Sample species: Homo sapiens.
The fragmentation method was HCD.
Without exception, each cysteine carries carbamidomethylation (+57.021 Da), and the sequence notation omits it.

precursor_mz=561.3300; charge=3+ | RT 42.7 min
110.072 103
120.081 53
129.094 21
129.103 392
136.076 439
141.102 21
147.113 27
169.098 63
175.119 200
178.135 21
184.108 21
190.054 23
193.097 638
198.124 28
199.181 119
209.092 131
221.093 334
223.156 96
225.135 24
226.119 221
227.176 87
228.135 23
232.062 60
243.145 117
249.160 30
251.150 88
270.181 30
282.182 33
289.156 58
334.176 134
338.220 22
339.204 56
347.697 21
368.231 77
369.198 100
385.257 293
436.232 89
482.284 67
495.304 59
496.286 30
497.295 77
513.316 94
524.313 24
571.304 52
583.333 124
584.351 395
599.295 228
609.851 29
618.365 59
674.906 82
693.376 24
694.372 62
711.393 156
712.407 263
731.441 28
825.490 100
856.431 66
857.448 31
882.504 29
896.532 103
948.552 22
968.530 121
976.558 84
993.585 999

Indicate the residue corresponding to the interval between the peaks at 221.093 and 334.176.
A difference of 113.083 is observed; it matches leucine or isoleucine (L/I), residue mass 113.084.

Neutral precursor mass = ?
Applying (m/z − 1.00728) × 3 yields 1680.968 Da.

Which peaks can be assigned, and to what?
136.08 is immonium Y; 141.10 is int. PA-CO; 169.10 is int. PA; 175.12 is y1+; 193.10 is a2+; 198.12 is int. QP-CO; 199.18 is int. IL-CO; 221.09 is b2+; 226.12 is int. QP; 227.18 is int. IL; 228.14 is int. LN; 243.15 is int. NK; 282.18 is int. PAL; 334.18 is b3+; 339.20 is int. QPL; 368.23 is y3-NH3+; 385.26 is y3+; 495.30 is y4-H2O+; 496.29 is y4-NH3+; 497.30 is y9++; 513.32 is y4+; 584.35 is y5+; 609.85 is y11-NH3++; 618.37 is y11++; 674.91 is y12++; 712.41 is y6+; 825.49 is y7+; 896.53 is y8+; 976.56 is y9-NH3+; 993.59 is y9+

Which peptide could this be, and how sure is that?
{"GYILNKPALQAQPLR": "99%"}

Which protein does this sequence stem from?
Histone-lysine N-methyltransferase EHMT1 (EHMT1, Q9H9B1), residues 124 to 138.

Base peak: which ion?
m/z: 993.585 | Ion: y9+ | Description: the last 9 residues (PALQAQPLR), charge 1+